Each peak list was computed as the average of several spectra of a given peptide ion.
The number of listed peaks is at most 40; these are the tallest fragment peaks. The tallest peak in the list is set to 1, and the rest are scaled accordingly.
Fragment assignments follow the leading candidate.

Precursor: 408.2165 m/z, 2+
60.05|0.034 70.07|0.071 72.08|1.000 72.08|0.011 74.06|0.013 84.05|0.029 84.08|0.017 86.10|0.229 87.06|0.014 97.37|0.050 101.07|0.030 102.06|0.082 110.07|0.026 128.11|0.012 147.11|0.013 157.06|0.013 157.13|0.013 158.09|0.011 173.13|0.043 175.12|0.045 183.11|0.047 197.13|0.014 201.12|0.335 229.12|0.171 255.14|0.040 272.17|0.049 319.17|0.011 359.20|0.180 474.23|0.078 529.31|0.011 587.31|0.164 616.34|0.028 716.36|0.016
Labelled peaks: 175.12 y1 +R | 272.17 y2 +P | 359.20 y3 +S | 474.23 y4 +D | 587.31 y5 +I | 716.36 y6 +E | 229.12 b2 +VE | 158.09 y1-NH3 | 255.14 y2-NH3 | 201.12 a2 | 60.05 S immonium | 70.07 P immonium | 72.08 V immonium | 84.05 E-H2O immonium | 86.10 L/I immonium | 102.06 E immonium
Peptide call: VEIDSPR [99%]
Modifications: none | Elemental formula: C34H58N10O13 | Share of listed intensity explained: 87% | Order taken from the database: none

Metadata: Species: Escherichia coli. For these spectra the fragmentation method was HCD.